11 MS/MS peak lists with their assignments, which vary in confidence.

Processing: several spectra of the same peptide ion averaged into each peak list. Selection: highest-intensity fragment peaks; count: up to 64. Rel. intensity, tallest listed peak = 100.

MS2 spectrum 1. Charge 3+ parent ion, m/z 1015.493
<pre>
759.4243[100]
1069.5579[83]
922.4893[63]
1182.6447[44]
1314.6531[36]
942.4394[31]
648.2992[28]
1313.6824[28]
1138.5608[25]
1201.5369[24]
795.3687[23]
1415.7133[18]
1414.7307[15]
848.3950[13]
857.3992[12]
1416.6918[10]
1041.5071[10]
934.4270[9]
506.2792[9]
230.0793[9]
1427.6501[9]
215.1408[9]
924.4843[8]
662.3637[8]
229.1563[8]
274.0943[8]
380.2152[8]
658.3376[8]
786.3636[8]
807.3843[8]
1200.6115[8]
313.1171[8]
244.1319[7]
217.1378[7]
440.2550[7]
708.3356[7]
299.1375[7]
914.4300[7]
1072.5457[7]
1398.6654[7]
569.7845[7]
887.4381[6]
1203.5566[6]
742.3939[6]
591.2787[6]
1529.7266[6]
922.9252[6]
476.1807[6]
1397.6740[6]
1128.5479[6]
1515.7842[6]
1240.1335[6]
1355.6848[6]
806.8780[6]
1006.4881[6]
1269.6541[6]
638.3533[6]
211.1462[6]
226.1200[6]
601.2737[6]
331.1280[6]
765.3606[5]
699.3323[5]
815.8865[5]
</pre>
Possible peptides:
#1 WSLDHFTQGEITNTTMLFYPGVMISR: confident, 99%
Identified fragments:
  215.1408 internal IT
  380.2152 y7++
  506.2792 y4+
  601.2737 b10++
  662.3637 y6+
  699.3323 b12-H2O++
  708.3356 b12++
  742.3939 y7-NH3+
  759.4243 y7+
  765.3606 b13++
  786.3636 b6+
  806.8780 b14-H2O++
  807.3843 b14-H2O++ isotope
  815.8865 b14++
  857.3992 b15-H2O++
  922.4893 y8+
  922.9252 b16-H2O++
  1069.5579 y9+
  1182.6447 y10+
  1201.5369 b10+
  1313.6824 y11+
  1397.6740 b12-H2O+
  1398.6654 b12-H2O+ isotope
  1414.7307 y12+
  1415.7133 y12+ isotope
  1515.7842 y13+
  1529.7266 b13+

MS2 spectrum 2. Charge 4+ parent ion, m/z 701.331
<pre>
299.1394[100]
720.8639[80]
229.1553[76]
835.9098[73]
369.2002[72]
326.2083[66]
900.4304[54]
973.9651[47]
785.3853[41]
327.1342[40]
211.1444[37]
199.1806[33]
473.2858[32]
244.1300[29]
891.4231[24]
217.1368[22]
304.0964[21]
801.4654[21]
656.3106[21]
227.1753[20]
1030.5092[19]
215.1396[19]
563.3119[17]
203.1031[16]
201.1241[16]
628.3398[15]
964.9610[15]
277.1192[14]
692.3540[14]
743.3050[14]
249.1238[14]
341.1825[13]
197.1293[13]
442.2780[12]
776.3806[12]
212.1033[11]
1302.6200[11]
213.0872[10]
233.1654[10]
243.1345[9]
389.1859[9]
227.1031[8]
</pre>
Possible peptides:
#1 YYLN[+0.9840]GMLFETEGEELRTVATDGHR: fairly confident, 90%
Identified fragments:
  201.1241 internal TV
  215.1396 internal EL-CO
  243.1345 internal EL
  249.1238 internal FE-CO
  277.1192 internal FE
  299.1394 a2+
  304.0964 internal N[+0.9840]GM
  327.1342 b2+
  369.2002 y3+
  563.3119 y10++
  656.3106 y6+
  692.3540 y12++
  720.8639 y13++
  743.3050 b6+
  776.3806 y14-H2O++
  785.3853 y14++
  835.9098 y15++
  891.4231 y16-H2O++
  900.4304 y16++
  1030.5092 y18++

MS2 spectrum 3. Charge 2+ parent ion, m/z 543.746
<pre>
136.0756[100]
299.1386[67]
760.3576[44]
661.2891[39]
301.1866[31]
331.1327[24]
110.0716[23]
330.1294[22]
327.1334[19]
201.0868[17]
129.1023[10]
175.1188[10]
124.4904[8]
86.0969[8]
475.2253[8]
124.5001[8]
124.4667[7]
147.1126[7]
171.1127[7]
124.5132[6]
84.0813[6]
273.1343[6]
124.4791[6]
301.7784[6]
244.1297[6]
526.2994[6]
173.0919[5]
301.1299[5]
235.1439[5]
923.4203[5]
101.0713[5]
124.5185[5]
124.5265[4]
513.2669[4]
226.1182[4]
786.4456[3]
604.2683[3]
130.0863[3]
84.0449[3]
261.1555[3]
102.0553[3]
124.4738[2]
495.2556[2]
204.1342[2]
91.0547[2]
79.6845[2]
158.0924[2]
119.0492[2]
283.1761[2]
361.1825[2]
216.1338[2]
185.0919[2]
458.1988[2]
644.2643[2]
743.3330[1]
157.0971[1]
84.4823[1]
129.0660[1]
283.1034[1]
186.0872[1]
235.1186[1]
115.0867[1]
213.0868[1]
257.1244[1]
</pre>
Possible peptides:
#1 YYVGENGER: confident, 99%
Identified fragments:
  84.0449 immonium E-H2O
  102.0553 immonium E
  129.1023 internal VG-CO
  136.0756 immonium Y
  157.0971 internal VG
  158.0924 y1-NH3+
  175.1188 y1+
  299.1386 a2+
  327.1334 b2+
  361.1825 y3+
  458.1988 y4-NH3+
  475.2253 y4+
  604.2683 y5+
  644.2643 y6-NH3+
  661.2891 y6+
  743.3330 y7-NH3+
  760.3576 y7+
  923.4203 y8+

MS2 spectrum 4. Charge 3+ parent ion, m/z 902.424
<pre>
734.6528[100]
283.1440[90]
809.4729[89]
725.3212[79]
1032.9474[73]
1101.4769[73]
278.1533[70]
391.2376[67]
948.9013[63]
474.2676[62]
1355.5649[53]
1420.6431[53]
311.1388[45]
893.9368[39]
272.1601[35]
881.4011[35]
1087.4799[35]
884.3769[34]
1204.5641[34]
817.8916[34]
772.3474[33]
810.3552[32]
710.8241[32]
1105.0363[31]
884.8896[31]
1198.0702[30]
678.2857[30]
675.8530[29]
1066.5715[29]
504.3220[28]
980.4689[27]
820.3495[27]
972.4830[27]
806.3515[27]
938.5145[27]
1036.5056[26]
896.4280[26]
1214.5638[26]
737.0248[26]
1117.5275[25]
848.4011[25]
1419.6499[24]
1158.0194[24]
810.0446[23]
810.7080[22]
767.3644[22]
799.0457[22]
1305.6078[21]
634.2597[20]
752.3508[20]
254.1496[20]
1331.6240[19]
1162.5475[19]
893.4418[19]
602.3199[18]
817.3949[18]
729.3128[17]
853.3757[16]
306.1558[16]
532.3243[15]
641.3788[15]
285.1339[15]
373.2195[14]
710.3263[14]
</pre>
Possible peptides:
#1 YFADHETGRYDFHQEPAHILMK: confident, 99%
Identified fragments:
  278.1533 y2+
  283.1440 a2+
  285.1339 internal FH
  306.1558 internal PAH
  311.1388 b2+
  391.2376 y3+
  504.3220 y4+
  532.3243 internal PAHIL
  602.3199 y10++
  634.2597 b5+
  641.3788 y5+
  675.8530 y11++
  678.2857 b11++
  799.0457 y20+++
  809.4729 y7+
  820.3495 b13++
  884.3769 b14++
  884.8896 b14++ isotope
  896.4280 parent-H2O+++
  938.5145 y8+
  948.9013 b15++
  1032.9474 b17++
  1036.5056 y17++
  1066.5715 y9+
  1101.4769 b18++
  1105.0363 y18++
  1158.0194 b19++
  1162.5475 y19++
  1198.0702 y20++
  1214.5638 b20++
  1355.5649 b11+

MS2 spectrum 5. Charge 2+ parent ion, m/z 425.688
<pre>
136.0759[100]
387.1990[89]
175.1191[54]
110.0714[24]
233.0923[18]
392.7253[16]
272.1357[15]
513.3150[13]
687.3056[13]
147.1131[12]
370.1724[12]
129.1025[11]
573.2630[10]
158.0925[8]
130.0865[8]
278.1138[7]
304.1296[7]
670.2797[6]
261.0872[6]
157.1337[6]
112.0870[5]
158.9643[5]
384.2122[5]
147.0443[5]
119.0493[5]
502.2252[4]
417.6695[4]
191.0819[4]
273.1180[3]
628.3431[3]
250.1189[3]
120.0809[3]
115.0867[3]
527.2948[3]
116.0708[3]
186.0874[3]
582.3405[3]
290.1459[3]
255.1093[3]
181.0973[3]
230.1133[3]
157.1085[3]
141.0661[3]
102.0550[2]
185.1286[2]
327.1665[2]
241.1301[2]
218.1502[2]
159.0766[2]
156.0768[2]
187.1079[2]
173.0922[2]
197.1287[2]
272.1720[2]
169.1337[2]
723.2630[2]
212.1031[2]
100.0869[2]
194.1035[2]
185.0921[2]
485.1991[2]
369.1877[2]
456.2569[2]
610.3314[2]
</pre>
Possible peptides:
#1 YNADPDR: confident, 99%
Identified fragments:
  112.0870 immonium R-NH3
  136.0759 immonium Y
  157.1085 y1-H2O+
  158.0925 y1-NH3+
  175.1191 y1+
  186.0874 internal NA
  250.1189 a2+
  261.0872 b2-NH3+
  272.1357 y2-H2O+
  273.1180 y2-NH3+
  278.1138 b2+
  290.1459 y2+
  369.1877 y3-H2O+
  370.1724 y3-NH3+
  387.1990 y3+
  485.1991 y4-NH3+
  502.2252 y4+
  573.2630 y5+
  670.2797 y6-NH3+
  687.3056 y6+

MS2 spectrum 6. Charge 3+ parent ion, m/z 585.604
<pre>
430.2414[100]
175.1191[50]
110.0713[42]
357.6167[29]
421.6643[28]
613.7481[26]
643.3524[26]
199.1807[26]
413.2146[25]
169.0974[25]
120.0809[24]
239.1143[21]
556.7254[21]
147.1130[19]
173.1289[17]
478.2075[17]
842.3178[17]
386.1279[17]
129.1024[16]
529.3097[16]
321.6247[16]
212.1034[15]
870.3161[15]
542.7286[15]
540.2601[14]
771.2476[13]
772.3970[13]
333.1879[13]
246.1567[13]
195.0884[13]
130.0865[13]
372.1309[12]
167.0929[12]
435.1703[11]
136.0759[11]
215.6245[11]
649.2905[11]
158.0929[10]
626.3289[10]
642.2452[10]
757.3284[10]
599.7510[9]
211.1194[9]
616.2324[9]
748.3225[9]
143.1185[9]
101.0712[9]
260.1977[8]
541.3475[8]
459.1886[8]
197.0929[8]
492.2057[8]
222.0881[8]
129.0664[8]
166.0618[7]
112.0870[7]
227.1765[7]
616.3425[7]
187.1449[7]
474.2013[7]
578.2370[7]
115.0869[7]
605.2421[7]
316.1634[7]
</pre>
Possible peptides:
#1 AGLGMMDGVLENVPSAR with a potassium ion in place of a proton (+37.956 Da) (unlocalised): confident, 99%
Identified fragments:
  101.0712 a2+
  112.0870 immonium R-NH3
  129.0664 b2+
  158.0929 y1-NH3+
  175.1191 y1+
  215.6245 y4++
  246.1567 y2+
  316.1634 y3-NH3+
  333.1879 y3+
  413.2146 y4-NH3+
  430.2414 y4+
  529.3097 y5+
  626.3289 y6-NH3+
  643.3524 y6+
  748.3225 y14-H2O++
  757.3284 y14++
  772.3970 y7+
  870.3161 b9+

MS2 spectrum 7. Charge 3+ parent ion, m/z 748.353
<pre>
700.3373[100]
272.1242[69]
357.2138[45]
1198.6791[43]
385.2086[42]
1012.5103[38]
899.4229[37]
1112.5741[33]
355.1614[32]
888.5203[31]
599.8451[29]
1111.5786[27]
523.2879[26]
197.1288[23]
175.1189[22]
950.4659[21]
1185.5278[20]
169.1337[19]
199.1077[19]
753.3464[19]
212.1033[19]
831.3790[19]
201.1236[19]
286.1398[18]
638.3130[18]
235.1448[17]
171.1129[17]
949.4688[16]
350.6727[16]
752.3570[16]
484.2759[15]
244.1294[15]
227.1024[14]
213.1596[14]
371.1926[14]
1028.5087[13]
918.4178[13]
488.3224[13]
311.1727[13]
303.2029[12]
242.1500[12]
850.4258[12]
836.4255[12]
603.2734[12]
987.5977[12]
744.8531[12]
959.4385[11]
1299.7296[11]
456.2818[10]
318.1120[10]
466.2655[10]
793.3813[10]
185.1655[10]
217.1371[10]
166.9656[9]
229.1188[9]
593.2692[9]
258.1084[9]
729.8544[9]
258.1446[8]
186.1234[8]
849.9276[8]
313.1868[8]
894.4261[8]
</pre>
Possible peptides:
#1 YVAFETIYAPEQMPGQQDR: fairly confident, 90%
Identified fragments:
  175.1189 y1+
  235.1448 a2+
  350.6727 y6++
  593.2692 y10++
  700.3373 y6+
  831.3790 y7+
  959.4385 y8+
  1185.5278 y10+

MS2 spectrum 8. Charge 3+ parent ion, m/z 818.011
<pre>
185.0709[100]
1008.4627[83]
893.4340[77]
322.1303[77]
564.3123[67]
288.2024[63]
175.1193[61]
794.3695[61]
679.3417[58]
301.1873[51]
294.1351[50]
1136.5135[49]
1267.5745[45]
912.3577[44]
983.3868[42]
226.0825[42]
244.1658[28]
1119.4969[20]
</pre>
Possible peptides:
#1 WHC[+57.0215]LEENEAM[+15.9949]QDVDDFELR: tentative, 55%
#2 W[+15.9949]HC[+57.0215]LEENEAMQDVDDFELR: doubtful, 35%
Too few site-determining ions to place the modification firmly.
Identified fragments (top candidate):
  175.1193 y1+
  288.2024 y2+
  564.3123 y4+
  679.3417 y5+
  794.3695 y6+
  893.4340 y7+
  1008.4627 y8+
  1119.4969 y9-NH3+
  1136.5135 y9+

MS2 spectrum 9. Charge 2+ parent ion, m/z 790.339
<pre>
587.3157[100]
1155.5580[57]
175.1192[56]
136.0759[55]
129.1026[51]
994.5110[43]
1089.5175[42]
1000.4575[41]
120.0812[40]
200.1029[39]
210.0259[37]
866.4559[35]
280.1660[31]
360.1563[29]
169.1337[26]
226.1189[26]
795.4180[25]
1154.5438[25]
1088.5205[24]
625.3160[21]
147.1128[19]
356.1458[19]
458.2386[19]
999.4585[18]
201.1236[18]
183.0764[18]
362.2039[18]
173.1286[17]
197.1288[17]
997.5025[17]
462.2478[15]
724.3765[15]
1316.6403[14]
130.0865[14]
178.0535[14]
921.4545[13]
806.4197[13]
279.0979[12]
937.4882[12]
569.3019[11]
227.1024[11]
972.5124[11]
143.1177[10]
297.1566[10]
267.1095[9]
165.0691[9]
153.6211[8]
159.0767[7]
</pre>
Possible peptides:
#1 YDM[+15.9949]C[+57.0215]GAAAVYGVMR: confident, 99%
Identified fragments:
  136.0759 immonium Y
  175.1192 y1+
  200.1029 internal GAA
  279.0979 b2+
  462.2478 y4+
  625.3160 y5+
  724.3765 y6+
  795.4180 y7+
  866.4559 y8+
  937.4882 y9+
  994.5110 y10+
  1154.5438 y11+

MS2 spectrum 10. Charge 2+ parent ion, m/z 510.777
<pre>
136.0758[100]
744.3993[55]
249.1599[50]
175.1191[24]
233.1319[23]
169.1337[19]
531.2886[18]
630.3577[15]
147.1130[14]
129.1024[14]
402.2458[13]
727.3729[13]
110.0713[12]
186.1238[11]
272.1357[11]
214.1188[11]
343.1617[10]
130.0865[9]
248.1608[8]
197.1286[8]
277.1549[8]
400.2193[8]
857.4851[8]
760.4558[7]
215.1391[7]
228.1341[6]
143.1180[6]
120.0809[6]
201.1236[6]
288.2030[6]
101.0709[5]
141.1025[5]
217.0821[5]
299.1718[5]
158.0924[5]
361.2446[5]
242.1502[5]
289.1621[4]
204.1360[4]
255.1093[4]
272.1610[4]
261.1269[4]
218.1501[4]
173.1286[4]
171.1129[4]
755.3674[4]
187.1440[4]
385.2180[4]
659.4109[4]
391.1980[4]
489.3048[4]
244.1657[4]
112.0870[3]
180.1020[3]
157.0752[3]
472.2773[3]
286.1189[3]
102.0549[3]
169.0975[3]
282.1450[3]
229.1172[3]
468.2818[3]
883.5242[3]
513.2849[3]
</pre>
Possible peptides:
#1 YINVEINR: confident, 99%
Identified fragments:
  102.0549 immonium E
  112.0870 immonium R-NH3
  136.0758 immonium Y
  158.0924 y1-NH3+
  175.1191 y1+
  186.1238 internal NV-CO
  201.1236 internal VE-CO
  214.1188 internal NV
  228.1341 internal IN
  229.1172 internal VE
  249.1599 a2+
  272.1357 y2-NH3+
  277.1549 b2+
  289.1621 y2+
  343.1617 internal NVE
  385.2180 y3-NH3+
  391.1980 b3+
  402.2458 y3+
  513.2849 y4-H2O+
  531.2886 y4+
  630.3577 y5+
  727.3729 y6-NH3+
  744.3993 y6+
  857.4851 y7+

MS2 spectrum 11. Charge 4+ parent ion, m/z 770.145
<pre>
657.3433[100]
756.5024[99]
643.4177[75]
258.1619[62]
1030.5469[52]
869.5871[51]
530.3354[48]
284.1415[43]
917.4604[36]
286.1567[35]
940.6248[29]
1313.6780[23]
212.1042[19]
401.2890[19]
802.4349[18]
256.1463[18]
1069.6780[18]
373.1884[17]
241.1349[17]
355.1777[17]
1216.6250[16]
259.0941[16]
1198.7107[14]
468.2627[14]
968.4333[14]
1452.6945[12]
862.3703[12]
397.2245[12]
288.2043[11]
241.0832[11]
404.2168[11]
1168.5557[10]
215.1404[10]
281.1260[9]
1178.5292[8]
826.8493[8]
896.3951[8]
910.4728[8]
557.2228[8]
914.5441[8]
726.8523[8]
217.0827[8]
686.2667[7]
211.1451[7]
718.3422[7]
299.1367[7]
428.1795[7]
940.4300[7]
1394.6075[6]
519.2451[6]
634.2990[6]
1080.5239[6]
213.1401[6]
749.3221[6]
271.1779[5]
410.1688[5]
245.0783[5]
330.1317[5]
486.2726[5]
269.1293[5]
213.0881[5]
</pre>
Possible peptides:
#1 WVSLPGEGGHVDFAPNSEEEAIILEILR: fairly confident, 90%
Identified fragments:
  211.1451 internal LP
  212.1042 internal PN
  217.0827 internal SE
  241.0832 internal EE-H2O
  258.1619 a2+
  259.0941 internal EE
  271.1779 y2-NH3+
  281.1260 internal PNS-H2O
  286.1567 b2+
  288.2043 y2+
  299.1367 internal PNS
  330.1317 internal EEA
  355.1777 b3-H2O+
  373.1884 b3+
  401.2890 y3+
  428.1795 internal PNSE
  468.2627 b4-H2O+
  486.2726 b4+
  530.3354 y4+
  557.2228 internal PNSEE
  643.4177 y5+
  686.2667 internal PNSEEE
  726.8523 b14++
  756.5024 y6+
  869.5871 y7+
  940.6248 y8+
  1198.7107 y10+
  1452.6945 b14+

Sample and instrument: Sampled organism(s): Escherichia coli. Fragmentation = HCD.